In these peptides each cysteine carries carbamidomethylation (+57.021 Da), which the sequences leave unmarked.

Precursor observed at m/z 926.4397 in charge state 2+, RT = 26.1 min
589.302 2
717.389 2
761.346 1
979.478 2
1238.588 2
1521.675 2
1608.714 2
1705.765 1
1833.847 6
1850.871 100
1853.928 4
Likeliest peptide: NSQNAVCVFDKQEGQK [90%]
Mods: only the fixed ones
Theoretical neutral mass: 1850.8581 Da
Bond coverage: 5 of 15
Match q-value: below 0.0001
Protein: tRNA-2-methylthio-N(6)-dimethylallyladenosine synthase (miaB, A0A3M7LDP1)
Residues: 440-455
Taxon: Chryseobacterium nematophagum
Precursor neutral mass: 1850.865 Da
Residues the ladder does not order: N1-V6, C7-V8, F9-D10, Q12-Q15
Ions assigned:
y5: 589.302
y6: 717.389
y8: 979.478
y10: 1238.588
b15: 1705.765

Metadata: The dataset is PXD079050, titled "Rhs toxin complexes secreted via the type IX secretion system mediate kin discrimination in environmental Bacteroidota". Derived from Chryseobacterium nematophagum. Sample conditions: material: culture supernatant (secreted proteins); time: overnight culture; extract: TCA precipitation. Digestion protease: trypsin. The instrument in this experiment was timsTOF HT.